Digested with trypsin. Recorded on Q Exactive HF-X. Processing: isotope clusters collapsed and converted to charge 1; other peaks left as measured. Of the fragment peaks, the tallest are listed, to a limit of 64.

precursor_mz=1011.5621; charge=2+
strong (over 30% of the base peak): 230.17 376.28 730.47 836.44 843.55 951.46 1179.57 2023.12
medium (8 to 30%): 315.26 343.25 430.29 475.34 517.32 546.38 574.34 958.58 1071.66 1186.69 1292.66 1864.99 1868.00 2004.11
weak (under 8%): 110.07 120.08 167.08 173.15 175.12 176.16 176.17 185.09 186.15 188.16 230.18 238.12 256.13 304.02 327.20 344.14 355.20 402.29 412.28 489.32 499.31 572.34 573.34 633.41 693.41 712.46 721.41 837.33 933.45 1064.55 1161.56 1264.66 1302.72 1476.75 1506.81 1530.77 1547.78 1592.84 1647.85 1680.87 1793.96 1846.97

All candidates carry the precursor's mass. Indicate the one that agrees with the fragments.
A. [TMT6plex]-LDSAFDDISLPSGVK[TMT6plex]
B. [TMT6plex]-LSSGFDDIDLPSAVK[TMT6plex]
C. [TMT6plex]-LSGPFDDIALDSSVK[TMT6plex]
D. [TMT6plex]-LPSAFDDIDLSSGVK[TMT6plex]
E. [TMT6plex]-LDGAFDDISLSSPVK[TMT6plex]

(B)
Ion types: b and y; matched: 4 for A, 22 for B, 6 for C, 4 for D and 4 for E.

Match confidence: very strong, 99%
Marked peaks: [(376.28, "y1"), (475.34, "y2"), (546.38, "y3"), (633.41, "y4"), (730.47, "y5"), (843.55, "y6"), (958.58, "y7"), (1071.66, "y8"), (1186.69, "y9"), (1592.84, "y13"), (343.25, "b1"), (430.29, "b2"), (517.32, "b3"), (574.34, "b4"), (721.41, "b5"), (836.44, "b6"), (951.46, "b7"), (1064.55, "b8"), (1179.57, "b9"), (1292.66, "b10"), (1476.75, "b12"), (1547.78, "b13"), (712.46, "y5-H2O"), (412.28, "b2-H2O"), (499.31, "b3-H2O"), (933.45, "b7-H2O"), (1161.56, "b9-H2O"), (315.26, "a1"), (402.29, "a2"), (489.32, "a3"), (693.41, "a5"), (1264.66, "a10"), (167.08, "internal PS-H2O"), (185.09, "internal PS"), (238.12, "internal PSA-H2O"), (256.13, "internal PSA"), (344.14, "internal DDI"), (355.20, "internal PSAV"), (120.08, "Imm-F"), (230.17, "tag ion")]